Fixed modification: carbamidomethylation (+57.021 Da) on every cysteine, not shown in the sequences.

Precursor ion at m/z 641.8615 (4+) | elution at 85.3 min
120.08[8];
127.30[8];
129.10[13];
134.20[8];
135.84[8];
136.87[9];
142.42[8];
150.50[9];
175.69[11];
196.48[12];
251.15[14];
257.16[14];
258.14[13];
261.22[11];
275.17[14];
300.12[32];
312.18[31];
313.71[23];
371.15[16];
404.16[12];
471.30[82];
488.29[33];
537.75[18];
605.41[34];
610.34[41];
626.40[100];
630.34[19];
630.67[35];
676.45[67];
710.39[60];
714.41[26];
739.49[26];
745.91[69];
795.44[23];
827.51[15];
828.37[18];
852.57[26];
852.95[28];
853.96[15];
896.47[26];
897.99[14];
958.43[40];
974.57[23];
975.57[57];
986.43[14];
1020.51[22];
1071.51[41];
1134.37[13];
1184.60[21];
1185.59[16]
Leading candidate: KHLLLAPSDVAGW(diox)GIFIKDPVQK
Confidence: 0.85
Alternatives: anything else (0.15)
Mods: dioxidation on W13
Formula: C120H190N30O32
Theoretical neutral mass: 2563.4162 Da
Mass error: +0.3 ppm
Explained intensity: 55%
Bond coverage: 12 of 22
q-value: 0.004
Observed mass: 2563.417 Da
Residues the ladder does not order: K1-L5, G12-I15, K18-D19, P20-V21, Q22-K23
Peak labels: imm(F) at 120.08, y(1)-18 at 129.10, internal HL at 251.15, y(2)-18 at 257.16, y(2)-17 at 258.14, y(2) at 275.17, internal PSD at 300.12, internal AGW(diox)G at 404.16, y(4) at 471.30, b(9)^2 at 488.29, b(5) at 605.41, y(17)^3 at 630.34, y(17)^3 13C at 630.67, b(6) at 676.45, y(12)^2 at 710.39, y(6) at 714.41, y(13)^2 at 745.91, y(14)^2 at 795.44, y(7) at 827.51, y(15)^2 at 852.95, y(16)^2 at 896.47, y(8) at 974.57, b(9) at 975.57

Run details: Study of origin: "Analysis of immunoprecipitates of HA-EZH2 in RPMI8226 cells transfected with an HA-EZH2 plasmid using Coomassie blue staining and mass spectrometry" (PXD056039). Sampled organism(s): Homo sapiens. Protein cleavage by trypsin. Instrument: LTQ Orbitrap (fragmentation by HCD).